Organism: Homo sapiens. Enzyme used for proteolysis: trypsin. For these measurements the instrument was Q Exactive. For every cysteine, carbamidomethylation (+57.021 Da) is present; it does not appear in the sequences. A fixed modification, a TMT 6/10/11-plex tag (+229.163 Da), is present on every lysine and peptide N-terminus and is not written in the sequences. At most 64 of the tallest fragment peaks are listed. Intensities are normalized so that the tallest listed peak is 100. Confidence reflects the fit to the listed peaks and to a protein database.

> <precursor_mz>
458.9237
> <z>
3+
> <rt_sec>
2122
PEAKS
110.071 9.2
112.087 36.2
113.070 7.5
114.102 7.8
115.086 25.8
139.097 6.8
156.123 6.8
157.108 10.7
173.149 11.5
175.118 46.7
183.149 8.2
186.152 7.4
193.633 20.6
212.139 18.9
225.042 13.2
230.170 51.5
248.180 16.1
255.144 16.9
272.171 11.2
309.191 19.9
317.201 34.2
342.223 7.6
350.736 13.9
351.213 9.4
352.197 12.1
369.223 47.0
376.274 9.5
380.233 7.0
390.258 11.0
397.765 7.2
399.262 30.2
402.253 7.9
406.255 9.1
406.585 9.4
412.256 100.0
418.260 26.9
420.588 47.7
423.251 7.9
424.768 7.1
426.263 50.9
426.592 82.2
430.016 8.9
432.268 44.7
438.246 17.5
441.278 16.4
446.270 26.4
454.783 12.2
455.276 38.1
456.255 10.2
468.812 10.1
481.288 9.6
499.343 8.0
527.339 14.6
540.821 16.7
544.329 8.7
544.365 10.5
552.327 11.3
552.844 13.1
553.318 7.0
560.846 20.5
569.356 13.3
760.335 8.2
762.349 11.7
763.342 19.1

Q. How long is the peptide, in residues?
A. The peptide has 9 residues.

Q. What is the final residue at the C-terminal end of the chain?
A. The residue is arginine (R).

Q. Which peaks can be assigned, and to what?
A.
ion	m/z
immonium R-NH3	112.09
y1-H2O+	157.11
y1+	175.12
tag ion	230.17
y2-NH3+	255.14
y2+	272.17
b1+	317.20
b4++	342.22
y3-H2O+	351.21
y3-NH3+	352.20
y3+	369.22
precursor-H3PO4+++	426.26
y7-H3PO4++	432.27
y4-H3PO4+	438.25
b6-H3PO4++	454.78
a3+	499.34
b3+	527.34

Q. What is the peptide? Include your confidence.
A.
1. SPLRRS[+79.9663]PPR	99%

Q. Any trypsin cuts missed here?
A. The enzyme failed to cut after R4 and R5, giving a count of 2.

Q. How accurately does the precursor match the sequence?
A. Referenced to the computed m/z of 458.9238, the error is -0.2 ppm.

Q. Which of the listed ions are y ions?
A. y1, y2 and y3.

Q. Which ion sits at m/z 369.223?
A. The ion y3+ gives the peak at m/z 369.223; it corresponds to the last 3 residues (PPR), charge 1+.